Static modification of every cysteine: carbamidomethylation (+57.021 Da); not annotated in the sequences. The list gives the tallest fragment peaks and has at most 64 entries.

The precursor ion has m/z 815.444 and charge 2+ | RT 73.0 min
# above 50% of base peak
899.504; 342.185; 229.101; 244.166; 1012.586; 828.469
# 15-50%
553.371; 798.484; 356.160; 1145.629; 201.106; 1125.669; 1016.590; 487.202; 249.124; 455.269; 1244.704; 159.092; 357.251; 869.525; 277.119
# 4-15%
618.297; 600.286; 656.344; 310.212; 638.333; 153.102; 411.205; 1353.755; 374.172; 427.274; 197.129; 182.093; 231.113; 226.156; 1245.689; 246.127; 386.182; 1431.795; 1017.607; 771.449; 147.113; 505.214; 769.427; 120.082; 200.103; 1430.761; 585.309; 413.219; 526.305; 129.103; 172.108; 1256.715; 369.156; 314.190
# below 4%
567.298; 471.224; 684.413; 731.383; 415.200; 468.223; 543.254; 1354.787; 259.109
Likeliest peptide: EFPMLIAGSMPVLPK
Confidence in the match: confident
Monoisotopic mass: 1628.8670 Da
Organism: Brucella abortus
Observed mass: 1628.873 Da
Peak annotations:
ion	m/z
y9	899.504
int(PML)	342.185
int(PM)	229.101
y2	244.166
y10	1012.586
y8	828.469
y5	553.371
b3-H2O	356.160
int(PM-CO)	201.106
y11	1125.669
b4-H2O	487.202
a2	249.124
int(PMLI)	455.269
y3	357.251
b2	277.119
b5	618.297
b5-H2O	600.286
int(PVL)	310.212
y13	1353.755
b3	374.172
int(PV)	197.129
y2-H2O	226.156
y7	771.449
y1	147.113
b4	505.214
immonium F	120.082
int(PMLIA)	526.305
y1-H2O	129.103
y12	1256.715
y6	684.413
b6	731.383
int(SMPV)	415.200
b2-H2O	259.109

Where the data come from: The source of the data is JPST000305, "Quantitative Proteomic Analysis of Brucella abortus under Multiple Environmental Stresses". The biological material was derived from Brucella abortus. Conditions of this sample: strain: 104-M; material: cells. Protease: trypsin. Spectra were acquired on Q Exactive.